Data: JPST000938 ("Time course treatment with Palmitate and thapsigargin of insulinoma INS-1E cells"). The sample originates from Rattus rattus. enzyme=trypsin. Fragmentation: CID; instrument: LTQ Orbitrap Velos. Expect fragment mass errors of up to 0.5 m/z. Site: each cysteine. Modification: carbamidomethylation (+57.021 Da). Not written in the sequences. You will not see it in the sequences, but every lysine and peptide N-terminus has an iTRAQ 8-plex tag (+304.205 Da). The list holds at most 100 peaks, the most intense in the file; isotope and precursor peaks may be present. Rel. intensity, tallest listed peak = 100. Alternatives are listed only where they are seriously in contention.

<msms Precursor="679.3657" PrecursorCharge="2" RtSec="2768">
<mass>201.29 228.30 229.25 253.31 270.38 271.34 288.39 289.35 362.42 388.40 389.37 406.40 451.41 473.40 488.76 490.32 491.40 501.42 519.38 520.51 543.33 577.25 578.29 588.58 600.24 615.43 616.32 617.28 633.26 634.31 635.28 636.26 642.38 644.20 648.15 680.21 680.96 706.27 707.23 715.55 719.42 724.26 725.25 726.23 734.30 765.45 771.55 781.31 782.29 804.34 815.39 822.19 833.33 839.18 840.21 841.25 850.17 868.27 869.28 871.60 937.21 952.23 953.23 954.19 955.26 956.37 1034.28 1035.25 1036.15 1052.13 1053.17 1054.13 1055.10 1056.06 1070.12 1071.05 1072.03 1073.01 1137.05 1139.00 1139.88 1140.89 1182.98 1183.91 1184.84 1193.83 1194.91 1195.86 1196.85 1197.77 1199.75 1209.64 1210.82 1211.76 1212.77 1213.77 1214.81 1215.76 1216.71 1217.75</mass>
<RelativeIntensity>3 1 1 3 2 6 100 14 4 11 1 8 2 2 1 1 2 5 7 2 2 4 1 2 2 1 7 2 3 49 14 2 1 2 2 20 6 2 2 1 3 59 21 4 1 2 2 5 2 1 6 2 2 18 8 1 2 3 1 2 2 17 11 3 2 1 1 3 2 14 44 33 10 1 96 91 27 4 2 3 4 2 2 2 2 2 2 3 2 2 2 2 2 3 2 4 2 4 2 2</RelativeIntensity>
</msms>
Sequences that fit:
  TIDFSSDLR, probability 0.99
Modifications: only the fixed ones
Chemical formula: C52[13C]7H96N15[15N]O20
Theoretical neutral mass: 1356.7192 Da
Precursor error: -1.7 ppm
Matched intensity: 40%
Ions assigned: 288.39: y2 +LR | 577.25: y5 +SSD | 724.26: y6 +F | 839.18: y7 +D | 952.23: y8 +I | 406.40: b1 +T | 519.38: b2 +I | 634.31: b3 +D | 781.31: b4 +F | 868.27: b5 +S | 706.27: y6-H2O | 501.42: b2-H2O | 616.32: b3-H2O | 491.40: a2 | 520.51: b2 isotope | 578.29: y5 isotope | 617.28: b3-H2O isotope | 635.28: b3 isotope | 725.25: y6 isotope | 782.29: b4 isotope | 840.21: y7 isotope | 869.28: b5 isotope | 953.23: y8 isotope